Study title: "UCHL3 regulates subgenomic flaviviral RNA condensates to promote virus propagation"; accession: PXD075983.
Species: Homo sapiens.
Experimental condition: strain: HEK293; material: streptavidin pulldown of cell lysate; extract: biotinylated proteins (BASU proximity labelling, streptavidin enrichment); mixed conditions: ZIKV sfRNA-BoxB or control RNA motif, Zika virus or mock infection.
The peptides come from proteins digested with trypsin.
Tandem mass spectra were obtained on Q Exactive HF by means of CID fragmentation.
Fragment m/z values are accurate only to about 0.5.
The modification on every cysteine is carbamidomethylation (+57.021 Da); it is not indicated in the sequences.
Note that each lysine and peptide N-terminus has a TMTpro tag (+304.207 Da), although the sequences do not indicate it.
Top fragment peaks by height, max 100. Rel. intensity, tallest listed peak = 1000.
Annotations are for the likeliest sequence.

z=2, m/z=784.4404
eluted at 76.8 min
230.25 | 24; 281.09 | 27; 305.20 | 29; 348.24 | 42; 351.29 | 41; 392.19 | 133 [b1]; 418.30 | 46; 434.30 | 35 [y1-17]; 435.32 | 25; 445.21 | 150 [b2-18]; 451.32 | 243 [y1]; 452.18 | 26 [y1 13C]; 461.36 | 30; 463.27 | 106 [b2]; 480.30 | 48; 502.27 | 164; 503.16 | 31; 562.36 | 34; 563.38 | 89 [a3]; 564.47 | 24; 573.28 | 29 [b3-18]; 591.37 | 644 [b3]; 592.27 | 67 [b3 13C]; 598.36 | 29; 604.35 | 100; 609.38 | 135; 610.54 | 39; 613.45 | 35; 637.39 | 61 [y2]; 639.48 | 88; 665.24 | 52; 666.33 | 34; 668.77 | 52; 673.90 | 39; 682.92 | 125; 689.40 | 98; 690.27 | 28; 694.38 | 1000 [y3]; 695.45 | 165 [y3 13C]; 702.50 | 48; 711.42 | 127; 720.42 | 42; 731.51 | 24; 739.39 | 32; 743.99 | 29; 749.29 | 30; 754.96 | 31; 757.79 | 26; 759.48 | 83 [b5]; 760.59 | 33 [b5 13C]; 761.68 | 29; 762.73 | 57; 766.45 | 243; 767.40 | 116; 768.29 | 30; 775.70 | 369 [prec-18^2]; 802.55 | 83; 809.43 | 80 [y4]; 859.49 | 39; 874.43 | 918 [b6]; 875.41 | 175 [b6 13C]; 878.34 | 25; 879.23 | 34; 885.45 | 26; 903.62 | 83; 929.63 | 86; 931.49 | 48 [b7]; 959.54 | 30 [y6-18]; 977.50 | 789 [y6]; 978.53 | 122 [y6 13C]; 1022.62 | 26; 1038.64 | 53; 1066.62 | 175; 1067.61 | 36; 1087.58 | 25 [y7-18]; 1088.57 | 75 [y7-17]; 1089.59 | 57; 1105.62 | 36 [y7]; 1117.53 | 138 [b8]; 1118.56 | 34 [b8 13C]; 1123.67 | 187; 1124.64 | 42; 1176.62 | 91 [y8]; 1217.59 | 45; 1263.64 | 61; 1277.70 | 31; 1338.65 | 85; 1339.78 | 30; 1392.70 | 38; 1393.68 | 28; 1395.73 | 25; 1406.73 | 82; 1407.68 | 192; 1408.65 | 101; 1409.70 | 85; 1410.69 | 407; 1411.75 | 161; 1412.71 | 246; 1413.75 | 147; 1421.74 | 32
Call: SAQPADGWK 0.99
Precursor mass error: +0.7 ppm
Cleavages seen: 7 of 8
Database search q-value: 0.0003
Protein: GTP cyclohydrolase 1 (GCH1, P30793)
Protein's organism: Homo sapiens